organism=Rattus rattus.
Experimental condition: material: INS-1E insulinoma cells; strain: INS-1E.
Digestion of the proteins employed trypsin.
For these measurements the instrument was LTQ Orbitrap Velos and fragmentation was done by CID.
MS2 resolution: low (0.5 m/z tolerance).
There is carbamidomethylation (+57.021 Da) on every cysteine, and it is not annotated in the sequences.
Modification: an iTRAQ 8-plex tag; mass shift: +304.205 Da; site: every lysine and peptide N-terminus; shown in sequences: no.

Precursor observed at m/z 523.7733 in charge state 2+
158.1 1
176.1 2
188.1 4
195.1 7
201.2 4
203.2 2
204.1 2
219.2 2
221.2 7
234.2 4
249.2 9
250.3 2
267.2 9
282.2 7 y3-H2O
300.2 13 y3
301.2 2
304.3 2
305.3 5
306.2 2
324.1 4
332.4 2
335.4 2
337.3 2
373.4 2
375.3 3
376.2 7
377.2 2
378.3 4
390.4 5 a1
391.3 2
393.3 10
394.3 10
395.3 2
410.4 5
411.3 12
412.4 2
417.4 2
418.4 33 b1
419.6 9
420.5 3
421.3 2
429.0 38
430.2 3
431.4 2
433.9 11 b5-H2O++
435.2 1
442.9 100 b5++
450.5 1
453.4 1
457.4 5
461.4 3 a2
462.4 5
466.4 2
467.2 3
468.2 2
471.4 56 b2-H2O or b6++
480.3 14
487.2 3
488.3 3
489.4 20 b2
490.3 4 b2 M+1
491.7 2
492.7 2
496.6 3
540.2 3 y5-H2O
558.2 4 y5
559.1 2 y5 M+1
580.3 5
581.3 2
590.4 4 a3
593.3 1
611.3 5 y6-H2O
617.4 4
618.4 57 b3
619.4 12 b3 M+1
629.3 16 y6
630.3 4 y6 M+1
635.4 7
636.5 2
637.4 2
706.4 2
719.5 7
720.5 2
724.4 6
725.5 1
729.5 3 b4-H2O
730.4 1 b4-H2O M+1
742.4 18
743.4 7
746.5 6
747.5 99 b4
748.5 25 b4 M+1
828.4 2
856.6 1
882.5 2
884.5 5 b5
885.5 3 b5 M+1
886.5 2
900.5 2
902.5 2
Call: LAEEHGS, 99%
Modified residues: only the fixed ones; Calculated monoisotopic mass: 1045.5347 Da; Bonds covered: 5 of 6; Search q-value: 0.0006; Protein: ATP synthase F(1) complex catalytic subunit beta, mitochondrial (Atp5f1b, P10719); Residues whose order the peaks leave open: G6-S7